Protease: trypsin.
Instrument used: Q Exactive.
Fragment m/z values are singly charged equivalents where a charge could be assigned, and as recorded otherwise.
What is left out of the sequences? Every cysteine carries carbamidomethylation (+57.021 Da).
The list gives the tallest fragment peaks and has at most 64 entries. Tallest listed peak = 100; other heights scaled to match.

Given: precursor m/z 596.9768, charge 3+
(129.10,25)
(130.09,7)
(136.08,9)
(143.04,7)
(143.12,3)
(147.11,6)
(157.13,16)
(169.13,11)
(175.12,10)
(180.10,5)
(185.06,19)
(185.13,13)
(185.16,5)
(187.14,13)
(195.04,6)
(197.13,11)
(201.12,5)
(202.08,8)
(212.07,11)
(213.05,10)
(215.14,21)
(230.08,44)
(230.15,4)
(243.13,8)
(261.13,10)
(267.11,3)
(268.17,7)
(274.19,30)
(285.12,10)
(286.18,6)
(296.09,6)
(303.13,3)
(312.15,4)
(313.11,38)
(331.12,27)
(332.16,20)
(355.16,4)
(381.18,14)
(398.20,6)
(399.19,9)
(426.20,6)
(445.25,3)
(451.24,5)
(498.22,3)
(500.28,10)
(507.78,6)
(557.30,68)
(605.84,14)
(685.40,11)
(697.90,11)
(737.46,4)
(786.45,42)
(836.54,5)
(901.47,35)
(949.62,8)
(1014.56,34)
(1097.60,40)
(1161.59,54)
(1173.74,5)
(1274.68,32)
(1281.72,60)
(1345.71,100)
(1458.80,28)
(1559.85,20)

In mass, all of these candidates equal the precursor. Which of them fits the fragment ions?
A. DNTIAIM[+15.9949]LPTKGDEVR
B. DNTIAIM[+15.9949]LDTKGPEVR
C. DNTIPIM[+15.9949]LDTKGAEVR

Answer: B (DNTIAIM[+15.9949]LDTKGPEVR). The b and y ions that match come to 13 for A, 17 for B and 7 for C.

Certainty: 99%
Peak annotations: 175.12 (y1); 274.19 (y2); 500.28 (y4); 557.30 (y5); 685.40 (y6); 786.45 (y7); 901.47 (y8); 451.24 (y8^2+); 1014.56 (y9); 507.78 (y9^2+); 1161.59 (y10); 1274.68 (y11); 1345.71 (y12); 1458.80 (y13); 1559.85 (y14); 230.08 (b2); 331.12 (b3); 1097.60 (y10-CH4SO); 1281.72 (y12-CH4SO); 212.07 (b2-H2O); 213.05 (b2-NH3); 313.11 (b3-H2O); 426.20 (b4-H2O); 498.22 (b5-NH3); 202.08 (a2); 303.13 (a3); 157.13 (internal IA-CO); 185.13 (internal IA); 187.14 (internal TI-CO); 197.13 (internal TI-H2O); 215.14 (internal TI); 230.15 (internal TK); 261.13 (internal IM[+15.9949]); 268.17 (internal TIA-H2O); 286.18 (internal TIA); 332.16 (internal AIM[+15.9949]); 445.25 (internal IAIM[+15.9949])